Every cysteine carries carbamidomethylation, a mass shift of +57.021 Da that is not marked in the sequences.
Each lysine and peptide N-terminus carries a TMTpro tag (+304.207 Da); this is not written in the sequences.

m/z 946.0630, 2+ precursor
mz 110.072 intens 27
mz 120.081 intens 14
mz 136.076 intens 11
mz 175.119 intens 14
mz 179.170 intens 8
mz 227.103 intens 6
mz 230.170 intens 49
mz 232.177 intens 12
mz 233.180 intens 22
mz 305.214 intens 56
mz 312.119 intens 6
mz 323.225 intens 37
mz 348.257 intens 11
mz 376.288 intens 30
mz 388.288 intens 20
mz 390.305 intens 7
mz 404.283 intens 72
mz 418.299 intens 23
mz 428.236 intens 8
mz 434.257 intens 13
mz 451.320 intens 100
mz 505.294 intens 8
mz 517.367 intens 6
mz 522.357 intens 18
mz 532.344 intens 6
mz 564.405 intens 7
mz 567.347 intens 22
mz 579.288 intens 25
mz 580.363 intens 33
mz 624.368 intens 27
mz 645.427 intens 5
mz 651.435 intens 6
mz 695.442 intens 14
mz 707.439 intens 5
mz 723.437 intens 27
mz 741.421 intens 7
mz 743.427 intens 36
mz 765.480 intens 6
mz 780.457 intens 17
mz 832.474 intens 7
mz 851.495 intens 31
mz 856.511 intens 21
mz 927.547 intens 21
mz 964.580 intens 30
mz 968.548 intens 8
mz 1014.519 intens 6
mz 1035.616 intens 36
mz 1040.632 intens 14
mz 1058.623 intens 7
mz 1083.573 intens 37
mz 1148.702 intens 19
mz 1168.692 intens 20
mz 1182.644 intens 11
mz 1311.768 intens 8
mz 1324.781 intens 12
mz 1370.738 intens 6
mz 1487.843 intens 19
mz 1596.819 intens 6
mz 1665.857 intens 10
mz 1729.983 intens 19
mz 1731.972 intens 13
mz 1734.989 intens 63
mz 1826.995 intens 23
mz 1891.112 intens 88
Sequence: VYGVGALALYEK (0.99)
Molecular formula: C77[13C]14H145N15[15N]4O23
Explained intensity: 57%
Backbone bonds with an ion: 11 of 11
Protein's organism: Python bivittatus
Fragment annotation: [(451.320, "y(1)"), (1891.112, "parent"), (404.283, "b(1)"), (305.214, "intact tag"), (743.427, "y(3)"), (1035.616, "b(8)"), (580.363, "y(2)"), (851.495, "b(6)"), (376.288, "a(1)"), (964.580, "b(7)"), (723.437, "b(4)"), (624.368, "b(3)"), (567.347, "b(2)"), (856.511, "y(4)"), (927.547, "y(5)"), (1168.692, "y(8)"), (1148.702, "b(9)"), (1487.843, "y(11)"), (780.457, "b(5)"), (1040.632, "y(6)"), (695.442, "a(4)"), (1324.781, "y(10)"), (136.076, "immonium Y"), (1311.768, "b(10)")]

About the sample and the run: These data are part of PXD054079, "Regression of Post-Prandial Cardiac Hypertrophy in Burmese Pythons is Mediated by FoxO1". The sample originates from Python bivittatus. Recorded for this sample: material: heart ventricle tissue; mixed: pooled feeding timepoints (TMT multiplex). Proteolysis: trypsin. Instrument | Q Exactive HF-X. The peak lists were processed by MaxQuant, which moves fragments of known charge to their 1+ m/z.